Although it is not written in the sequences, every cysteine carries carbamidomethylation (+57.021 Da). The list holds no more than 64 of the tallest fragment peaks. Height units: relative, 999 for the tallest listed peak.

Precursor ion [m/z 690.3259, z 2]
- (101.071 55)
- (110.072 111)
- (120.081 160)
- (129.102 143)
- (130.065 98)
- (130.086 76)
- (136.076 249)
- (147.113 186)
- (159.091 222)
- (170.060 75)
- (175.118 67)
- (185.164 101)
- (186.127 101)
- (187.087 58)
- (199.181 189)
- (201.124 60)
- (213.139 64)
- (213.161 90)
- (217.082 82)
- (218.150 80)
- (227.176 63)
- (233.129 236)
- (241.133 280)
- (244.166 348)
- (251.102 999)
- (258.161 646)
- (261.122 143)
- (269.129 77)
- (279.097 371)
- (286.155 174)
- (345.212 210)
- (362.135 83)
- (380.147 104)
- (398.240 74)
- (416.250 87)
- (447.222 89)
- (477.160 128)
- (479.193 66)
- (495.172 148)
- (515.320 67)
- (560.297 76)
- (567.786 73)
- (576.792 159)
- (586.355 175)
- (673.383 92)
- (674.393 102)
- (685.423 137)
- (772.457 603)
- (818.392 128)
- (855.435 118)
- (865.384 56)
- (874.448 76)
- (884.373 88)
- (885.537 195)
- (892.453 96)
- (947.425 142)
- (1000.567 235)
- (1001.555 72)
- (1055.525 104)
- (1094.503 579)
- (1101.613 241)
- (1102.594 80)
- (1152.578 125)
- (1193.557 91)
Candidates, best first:
#1 WVFEEEINGEK - 0.99
Elemental formula: C63H90N14O21; Calculated mass: 1378.6405 Da; Error: -2.4 ppm; Matched intensity: 26%; Backbone bonds with an ion: 7 of 10; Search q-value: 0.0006; Observed mass: 1378.637 Da; Peptide ends: one end was not made by the enzyme
Identified fragments: immonium F at 120.081, y_1-H2O at 129.102, y_1-NH3 at 130.086, y_1 at 147.113, immonium W at 159.091, a_2 at 258.161, b_2 at 286.155, y_4 at 447.222, y_5 at 560.297, y_7 at 818.392, y_8 at 947.425, y_9 at 1094.503, y_10 at 1193.557

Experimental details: The protease used was trypsin. Fragmentation technique: HCD.